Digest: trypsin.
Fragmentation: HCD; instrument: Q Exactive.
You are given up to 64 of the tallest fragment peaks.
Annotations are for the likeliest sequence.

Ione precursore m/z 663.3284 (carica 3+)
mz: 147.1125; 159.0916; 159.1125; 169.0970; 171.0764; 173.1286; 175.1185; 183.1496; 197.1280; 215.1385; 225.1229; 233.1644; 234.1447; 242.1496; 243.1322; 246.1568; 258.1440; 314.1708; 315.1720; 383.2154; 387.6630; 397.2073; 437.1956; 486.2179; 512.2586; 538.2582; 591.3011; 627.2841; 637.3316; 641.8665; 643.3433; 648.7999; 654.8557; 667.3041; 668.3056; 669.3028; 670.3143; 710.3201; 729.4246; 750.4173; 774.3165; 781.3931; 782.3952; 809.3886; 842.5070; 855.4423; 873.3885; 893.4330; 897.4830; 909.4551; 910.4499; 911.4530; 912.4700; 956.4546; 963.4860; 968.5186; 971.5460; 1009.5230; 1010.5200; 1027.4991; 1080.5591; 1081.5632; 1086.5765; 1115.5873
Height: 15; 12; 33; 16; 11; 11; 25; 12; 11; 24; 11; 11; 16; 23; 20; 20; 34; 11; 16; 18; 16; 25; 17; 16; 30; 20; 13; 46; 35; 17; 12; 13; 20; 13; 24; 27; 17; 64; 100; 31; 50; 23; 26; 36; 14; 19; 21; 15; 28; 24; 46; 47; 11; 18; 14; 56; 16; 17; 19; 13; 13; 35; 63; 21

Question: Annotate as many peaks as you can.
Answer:
175.1185 → y(1) +R
246.1568 → y(2) +A
383.2154 → y(3) +H
512.2586 → y(4) +E
627.2841 → y(5) +D
774.3165 → y(6) +M(ox)
387.6630 → y(6)(2+)
873.3885 → y(7) +V
437.1956 → y(7)(2+)
538.2582 → b(5)
637.3316 → b(6) +V
750.4173 → b(7) +I
897.4830 → b(8) +F
968.5186 → b(9) +A
1115.5873 → b(10) +F
710.3201 → y(6)-64
809.3886 → y(7)-64
956.4546 → y(8)-64
1027.4991 → y(9)-64

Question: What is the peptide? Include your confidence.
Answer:
  LGTHEVIFAFVM(ox)DEHAR [98%]

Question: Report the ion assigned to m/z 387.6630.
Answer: m/z 387.6630 is due to y(6)(2+), that is, the last 6 residues (MDEHAR), charge 2+.

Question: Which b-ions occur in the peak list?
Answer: b5, b6, b7, b8, b9 and b10.